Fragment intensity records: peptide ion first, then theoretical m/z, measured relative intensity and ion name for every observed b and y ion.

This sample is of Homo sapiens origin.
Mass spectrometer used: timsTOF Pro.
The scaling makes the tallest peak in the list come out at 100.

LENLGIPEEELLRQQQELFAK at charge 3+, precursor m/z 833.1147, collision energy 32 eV
218.15/29[y2] 243.13/50[b2] 357.18/45[b3] 470.26/24[b4] 478.30/24[y4] 527.28/31[b5]
640.37/45[b6] 816.44/100[y13^2] 863.46/26[y7] 866.46/24[b8] 880.96/23[y14^2] 929.49/63[y15^2]
986.03/33[y16^2] 1014.54/46[y17^2] 1071.08/35[y18^2] 1124.55/28[b10] 1128.11/37[y19^2] 1192.63/25[y20^2]

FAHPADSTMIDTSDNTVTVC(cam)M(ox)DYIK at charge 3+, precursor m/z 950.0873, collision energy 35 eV
472.71/100[y7^2] 572.77/77[y9^2] 644.29/91[b12^2] 685.32/55[y5] 726.32/55[b7] 781.35/37[y13^2]
845.35/75[y6] 852.86/38[b16^2] 902.40/45[b17^2] 944.42/6[y7] 945.93/55[y16^2] 952.92/7[b18^2]
1045.47/44[y8] 1186.52/35[b11] 1213.50/38[b22^2] 1245.59/21[y10]

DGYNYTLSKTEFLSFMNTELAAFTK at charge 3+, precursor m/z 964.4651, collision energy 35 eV
248.16/83[y2] 395.23/59[y3] 450.16/92[b4] 466.27/84[y4] 537.30/70[y5] 613.23/64[b5]
636.82/71[y11^2] 650.39/77[y6] 710.33/67[b12^2] 714.27/27[b6] 736.88/46[y13^2] 766.87/60[b13^2]
779.43/60[y7] 810.38/64[b14^2] 810.41/100[y14^2] 827.36/64[b7] 874.93/67[y15^2] 880.48/49[y8]
994.52/73[y9] 1033.02/89[y18^2] 1089.56/51[y19^2] 1121.50/68[b19^2] 1125.56/52[y10] 1140.09/40[y20^2]
1213.56/64[b21^2] 1419.64/24[b12]

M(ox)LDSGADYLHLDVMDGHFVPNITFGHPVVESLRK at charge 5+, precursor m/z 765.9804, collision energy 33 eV
366.22/14[y6^2] 376.15/40[b3] 463.19/49[b4] 464.28/85[y8^2] 503.33/62[y4] 532.81/61[y9^2]
560.24/93[b10^2] 561.32/100[y10^2] 616.78/91[b11^2] 632.37/59[y5] 685.38/54[y12^2] 706.27/92[b7]
731.44/80[y6] 798.95/56[y14^2] 847.47/79[y15^2] 897.01/43[y16^2] 927.56/38[y8] 970.54/29[y17^2]
1268.71/48[y11] 1369.76/30[y12]

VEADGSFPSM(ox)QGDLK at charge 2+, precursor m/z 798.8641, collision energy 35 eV
229.12/100[b2] 300.16/59[b3] 415.18/25[b4] 432.25/24[y4] 559.24/45[b6] 560.30/67[y5]
706.30/31[b7] 794.37/34[y7] 891.42/70[y8] 1038.49/46[y9] 1125.52/39[y10]

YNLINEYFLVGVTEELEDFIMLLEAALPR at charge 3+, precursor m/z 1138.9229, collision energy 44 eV
272.17/81[y2] 278.11/47[b2] 385.26/37[y3] 391.20/82[b3] 456.29/66[y4] 504.28/30[b4]
507.29/75[y9^2] 527.33/89[y5] 618.32/32[b5] 637.37/78[y11^2] 656.37/55[y6] 747.37/60[b6]
759.41/54[y13^2] 769.46/100[y7] 882.54/46[y8] 910.43/55[b7] 1013.58/71[y9] 1057.50/14[b8]
1170.58/39[b9] 1269.65/32[b10] 1326.67/40[b11] 1388.76/25[y12] 1526.79/32[b13]